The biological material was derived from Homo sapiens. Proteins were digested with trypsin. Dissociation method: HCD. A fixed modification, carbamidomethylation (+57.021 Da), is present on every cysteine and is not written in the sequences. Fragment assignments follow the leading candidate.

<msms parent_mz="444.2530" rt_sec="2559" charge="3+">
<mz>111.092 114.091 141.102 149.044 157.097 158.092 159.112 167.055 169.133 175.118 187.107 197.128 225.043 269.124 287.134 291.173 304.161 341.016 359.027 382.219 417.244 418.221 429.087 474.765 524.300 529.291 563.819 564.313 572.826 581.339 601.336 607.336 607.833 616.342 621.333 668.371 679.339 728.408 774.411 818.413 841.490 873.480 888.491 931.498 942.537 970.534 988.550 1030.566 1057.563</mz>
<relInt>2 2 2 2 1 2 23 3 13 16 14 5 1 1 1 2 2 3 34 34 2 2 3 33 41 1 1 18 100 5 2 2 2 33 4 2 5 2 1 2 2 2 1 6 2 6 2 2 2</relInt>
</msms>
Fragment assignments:
175.118: y1 +R
304.161: y2 +E
417.244: y3 +L
564.313: y4 +F
679.339: y5 +D
418.221: y6++ +R
474.765: y7++ +L
524.300: y8++ +V
572.826: y9++ +P
382.219: y9+++
616.342: y10++ +S
187.107: b2 +VS
158.092: y1-NH3
287.134: y2-NH3
818.413: y6-NH3
931.498: y7-NH3
1030.566: y8-NH3
563.819: y9-H2O++
607.336: y10-H2O++
607.833: y10-NH3++
159.112: a2
169.133: internal PV-CO
197.128: internal PV
581.339: internal PVLRD
728.408: internal PVLRDF
Call: VSPVLRDFLER - 0.99
Mods: none | Cleavages seen: 10 of 10 | Precursor neutral mass: 1329.737 Da | Residues the ladder does not order: none